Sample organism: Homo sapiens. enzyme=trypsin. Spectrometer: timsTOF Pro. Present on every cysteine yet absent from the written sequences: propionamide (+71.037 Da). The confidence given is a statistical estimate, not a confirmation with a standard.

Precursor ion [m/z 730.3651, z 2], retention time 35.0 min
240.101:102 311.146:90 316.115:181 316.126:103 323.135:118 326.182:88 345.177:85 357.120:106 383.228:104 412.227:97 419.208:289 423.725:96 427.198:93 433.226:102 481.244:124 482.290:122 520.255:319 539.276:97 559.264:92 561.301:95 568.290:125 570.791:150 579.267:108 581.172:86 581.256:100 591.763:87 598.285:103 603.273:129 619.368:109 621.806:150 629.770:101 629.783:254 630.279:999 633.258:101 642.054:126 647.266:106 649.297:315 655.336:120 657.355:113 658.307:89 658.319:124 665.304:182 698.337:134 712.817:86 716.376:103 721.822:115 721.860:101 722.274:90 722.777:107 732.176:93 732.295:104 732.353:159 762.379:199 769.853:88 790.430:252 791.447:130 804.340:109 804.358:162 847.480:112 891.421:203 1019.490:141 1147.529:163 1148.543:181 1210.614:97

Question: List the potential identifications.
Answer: AQIQQELETPM[+15.9949]R (almost certain, 99%)

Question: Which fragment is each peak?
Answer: 419.208 (y3+), 520.255 (y4+), 621.806 (y10-H2O++), 649.297 (y5+), 698.337 (b6+), 721.860 (p-NH3++), 762.379 (y6+), 891.421 (y7+), 1019.490 (y8+), 1147.529 (y9+)

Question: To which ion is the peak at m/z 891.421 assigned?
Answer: Peak m/z 891.421 -> y7+: the last 7 residues (ELETPMR), charge 1+.

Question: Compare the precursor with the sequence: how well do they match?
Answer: With a calculated m/z of 730.3641, the error comes to +1.3 ppm.

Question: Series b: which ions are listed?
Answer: b6.